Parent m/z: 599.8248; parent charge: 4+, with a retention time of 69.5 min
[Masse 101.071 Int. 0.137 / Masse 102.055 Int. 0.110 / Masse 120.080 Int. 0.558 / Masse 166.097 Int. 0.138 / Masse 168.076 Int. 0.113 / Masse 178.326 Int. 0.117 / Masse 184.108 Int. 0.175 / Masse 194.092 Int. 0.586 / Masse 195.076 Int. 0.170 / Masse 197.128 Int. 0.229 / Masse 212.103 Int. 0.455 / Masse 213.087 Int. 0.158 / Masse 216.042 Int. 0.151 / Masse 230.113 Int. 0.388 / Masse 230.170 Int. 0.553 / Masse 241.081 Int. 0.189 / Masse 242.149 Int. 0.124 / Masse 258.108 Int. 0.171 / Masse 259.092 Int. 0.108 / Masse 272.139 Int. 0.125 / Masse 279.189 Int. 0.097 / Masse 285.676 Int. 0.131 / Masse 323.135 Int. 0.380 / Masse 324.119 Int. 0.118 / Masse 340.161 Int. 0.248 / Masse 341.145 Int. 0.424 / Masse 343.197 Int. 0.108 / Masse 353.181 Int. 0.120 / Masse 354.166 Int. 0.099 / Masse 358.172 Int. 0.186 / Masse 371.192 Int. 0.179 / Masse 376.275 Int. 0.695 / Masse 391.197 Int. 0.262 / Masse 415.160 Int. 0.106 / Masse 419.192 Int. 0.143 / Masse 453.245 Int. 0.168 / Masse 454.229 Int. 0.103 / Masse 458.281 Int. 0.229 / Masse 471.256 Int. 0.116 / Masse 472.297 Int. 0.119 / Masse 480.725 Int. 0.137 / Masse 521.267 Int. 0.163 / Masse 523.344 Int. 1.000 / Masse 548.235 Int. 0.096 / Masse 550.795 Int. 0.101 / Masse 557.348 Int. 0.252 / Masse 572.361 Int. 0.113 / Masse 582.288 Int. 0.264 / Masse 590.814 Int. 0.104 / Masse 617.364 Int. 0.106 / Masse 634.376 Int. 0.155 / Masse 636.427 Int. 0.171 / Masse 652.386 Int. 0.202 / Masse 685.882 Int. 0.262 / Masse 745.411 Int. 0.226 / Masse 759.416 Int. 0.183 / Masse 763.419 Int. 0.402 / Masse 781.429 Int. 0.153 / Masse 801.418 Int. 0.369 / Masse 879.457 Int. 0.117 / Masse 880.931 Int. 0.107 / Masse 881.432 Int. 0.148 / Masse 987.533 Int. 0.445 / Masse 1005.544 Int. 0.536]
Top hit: (tmt)-DIVEDPDK(tmt)FY(ph)IFK(tmt)
Assignment confidence: secure, 99%
Other contenders: none
Modified residues: a TMT 6/10/11-plex tag on the N-terminus, a TMT 6/10/11-plex tag on K8, phosphorylation on Y10 and a TMT 6/10/11-plex tag on K13
Elemental formula: C102[13C]12H174N18[15N]3O32P
Share of listed intensity explained: 34%
Order taken from the database: D1-I2, E4-D5, P6-K8
What each peak is:
E immonium	102.055
F immonium	120.080
Y(ph) immonium	216.042
cleaved tag	230.170
y1	376.275
b2	458.281
y2	523.344
b3	557.348
y3	636.427
b8^2	685.882
b9^2	759.416
b5	801.418
y4	879.457
b10^2	880.931
b10^2+i	881.432

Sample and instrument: Derived from Mus musculus. Experimental condition: strain: C57BL/6J; material: quadriceps muscle; extract: TiO2 phosphopeptide enrichment (acetyl-lysine flow-through); sex: female; mixed groups: young, aged, aged + Corylin, pooled reference. Digest: trypsin. Instrument = Orbitrap Fusion Lumos.